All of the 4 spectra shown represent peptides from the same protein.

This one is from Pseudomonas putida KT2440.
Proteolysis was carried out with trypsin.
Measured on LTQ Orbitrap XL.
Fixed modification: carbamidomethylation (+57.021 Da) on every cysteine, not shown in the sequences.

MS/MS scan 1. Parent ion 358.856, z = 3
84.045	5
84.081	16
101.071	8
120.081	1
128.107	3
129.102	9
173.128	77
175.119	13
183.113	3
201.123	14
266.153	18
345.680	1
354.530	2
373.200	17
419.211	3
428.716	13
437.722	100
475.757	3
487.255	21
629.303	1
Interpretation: TVEVDRAER
Reliability: firm, 99%
Fragment ions:
84.045	5	immonium E-H2O
84.081	16	?
101.071	8	?
120.081	1	?
128.107	3	?
129.102	9	?
173.128	77	a2
175.119	13	y1
183.113	3	b2-H2O
201.123	14	b2
266.153	18	y4^2
345.680	1	?
354.530	2	?
373.200	17	y6^2
419.211	3	?
428.716	13	y7-H2O^2
437.722	100	y7^2
475.757	3	?
487.255	21	y8^2
629.303	1	y5-NH3

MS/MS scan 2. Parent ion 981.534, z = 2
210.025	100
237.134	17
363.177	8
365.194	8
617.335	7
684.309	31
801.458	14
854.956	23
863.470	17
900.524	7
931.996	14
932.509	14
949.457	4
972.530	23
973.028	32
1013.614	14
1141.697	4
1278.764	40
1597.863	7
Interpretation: VHQGFDHKLVALSAGVQR
Reliability: firm, 99%
Fragment ions:
210.025	100	?
237.134	17	b2
363.177	8	?
365.194	8	b3
617.335	7	y6
684.309	31	b6
801.458	14	y8
854.956	23	y16-NH3^2
863.470	17	y16^2
900.524	7	y9
931.996	14	y17^2
932.509	14	?
949.457	4	b8
972.530	23	parent-H2O^2
973.028	32	parent-NH3^2
1013.614	14	y10
1141.697	4	y11
1278.764	40	y12
1597.863	7	y15

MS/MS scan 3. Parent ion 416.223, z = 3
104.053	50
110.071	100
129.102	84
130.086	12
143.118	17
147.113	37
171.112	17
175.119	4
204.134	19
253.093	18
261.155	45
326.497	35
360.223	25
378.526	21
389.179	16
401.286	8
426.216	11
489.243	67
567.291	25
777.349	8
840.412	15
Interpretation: LGVHDVEHVGGK
Reliability: firm, 99%
Fragment ions:
104.053	50	?
110.071	100	immonium H
129.102	84	y1-H2O
130.086	12	y1-NH3
143.118	17	a2
147.113	37	y1
171.112	17	b2
175.119	4	?
204.134	19	y2
253.093	18	internal HD
261.155	45	y3
326.497	35	y9^3
360.223	25	y4
378.526	21	y11^3
389.179	16	?
401.286	8	?
426.216	11	?
489.243	67	y9^2
567.291	25	y11^2
777.349	8	?
840.412	15	y8

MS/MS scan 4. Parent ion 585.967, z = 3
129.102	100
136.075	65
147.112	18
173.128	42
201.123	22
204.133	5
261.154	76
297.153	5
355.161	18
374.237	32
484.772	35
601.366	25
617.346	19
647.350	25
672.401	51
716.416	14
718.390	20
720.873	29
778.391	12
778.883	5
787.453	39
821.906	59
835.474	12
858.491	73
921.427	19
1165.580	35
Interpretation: LSDFKSNEYANLIGGK
Reliability: firm, 99%
Fragment ions:
129.102	100	y1-H2O
136.075	65	immonium Y
147.112	18	y1
173.128	42	a2
201.123	22	b2
204.133	5	y2
261.154	76	y3
297.153	5	?
355.161	18	?
374.237	32	y4
484.772	35	?
601.366	25	y6
617.346	19	?
647.350	25	y12^2
672.401	51	y7
716.416	14	?
718.390	20	?
720.873	29	y13^2
778.391	12	y14^2
778.883	5	?
787.453	39	?
821.906	59	y15^2
835.474	12	y8
858.491	73	?
921.427	19	b8
1165.580	35	y11

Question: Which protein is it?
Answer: Phosphoenolpyruvate synthase (ppsA, Q88L53).

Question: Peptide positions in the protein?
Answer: LGVHDVEHVGGK (11-22), VHQGFDHKLVALSAGVQR (172-189), TVEVDRAER (276-284), LSDFKSNEYANLIGGK (576-591).

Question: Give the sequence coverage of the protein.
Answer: Coverage by residue: 55 of 791 (7%).